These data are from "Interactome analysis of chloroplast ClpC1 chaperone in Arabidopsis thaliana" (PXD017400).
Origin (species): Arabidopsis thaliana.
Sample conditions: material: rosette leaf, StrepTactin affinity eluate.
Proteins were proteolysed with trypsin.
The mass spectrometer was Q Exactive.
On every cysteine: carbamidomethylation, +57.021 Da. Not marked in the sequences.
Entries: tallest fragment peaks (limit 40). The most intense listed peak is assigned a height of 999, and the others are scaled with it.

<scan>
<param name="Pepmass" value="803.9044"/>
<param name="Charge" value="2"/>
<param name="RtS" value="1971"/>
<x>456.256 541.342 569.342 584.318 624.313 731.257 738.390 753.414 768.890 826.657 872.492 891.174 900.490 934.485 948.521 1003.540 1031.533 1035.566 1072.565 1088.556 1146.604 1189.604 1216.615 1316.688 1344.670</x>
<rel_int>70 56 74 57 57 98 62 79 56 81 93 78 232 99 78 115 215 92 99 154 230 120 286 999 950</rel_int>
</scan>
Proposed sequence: DALRLPSFMGQQPF
How sure: almost certain, 99%
Formula: C73H111N19O20S
Precursor error: -1.9 ppm
Observed mass: 1605.794 Da
Stretches of unproven order: D1-R4, P6-F8, P13-F14
Peak annotations:
mz,ion
1344.67,b12
1216.62,b11
900.49,b8
1031.53,b9
1088.56,b10
1003.54,a9
569.34,b5
456.26,b4
541.34,a5